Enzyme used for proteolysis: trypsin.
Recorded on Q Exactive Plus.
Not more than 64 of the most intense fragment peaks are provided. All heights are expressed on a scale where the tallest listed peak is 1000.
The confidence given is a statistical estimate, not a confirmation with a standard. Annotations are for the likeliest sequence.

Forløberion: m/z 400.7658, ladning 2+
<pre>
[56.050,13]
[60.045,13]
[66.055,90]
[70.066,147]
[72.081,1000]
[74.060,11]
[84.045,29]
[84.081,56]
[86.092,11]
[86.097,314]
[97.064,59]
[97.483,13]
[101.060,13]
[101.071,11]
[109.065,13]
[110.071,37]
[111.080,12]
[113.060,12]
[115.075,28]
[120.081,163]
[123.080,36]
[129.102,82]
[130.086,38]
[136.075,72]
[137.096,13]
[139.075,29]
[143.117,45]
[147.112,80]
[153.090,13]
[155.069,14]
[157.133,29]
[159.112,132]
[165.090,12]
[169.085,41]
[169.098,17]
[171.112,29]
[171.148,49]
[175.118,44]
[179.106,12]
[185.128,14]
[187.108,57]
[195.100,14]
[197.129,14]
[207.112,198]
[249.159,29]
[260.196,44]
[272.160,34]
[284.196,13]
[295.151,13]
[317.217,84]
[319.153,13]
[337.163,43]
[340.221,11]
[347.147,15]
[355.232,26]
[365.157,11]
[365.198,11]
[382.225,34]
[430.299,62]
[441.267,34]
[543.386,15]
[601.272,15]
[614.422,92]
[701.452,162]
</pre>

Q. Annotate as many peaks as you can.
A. 72.081 = imm(V) | 86.097 = imm(L/I) | 701.452 = y7 | 159.112 = a2 | 614.422 = y6 | 317.217 = y3 | 129.102 = y1-H2O | 147.112 = y1 | 430.299 = y4 | 187.108 = b2 | 84.081 = imm(K-NH3) | 143.117 = LG-CO internal | 260.196 = y2 | 130.086 = y1-NH3 | 272.160 = SAL internal | 171.112 = LG internal | 157.133 = AL-CO internal | 355.232 = ALLG internal | 169.098 = b2-H2O | 543.386 = y5 | 185.128 = AL internal | 60.045 = imm(S) | 284.196 = LLG internal

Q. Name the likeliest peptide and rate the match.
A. VSALLGLK (prob. 99%)

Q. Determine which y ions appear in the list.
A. y1, y2, y3, y4, y5, y6 and y7.

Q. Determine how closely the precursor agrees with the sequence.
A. Theoretical m/z 400.7656; mass error +0.4 ppm.

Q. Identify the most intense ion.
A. mz=72.081; ion=imm(V); description=the immonium ion of valine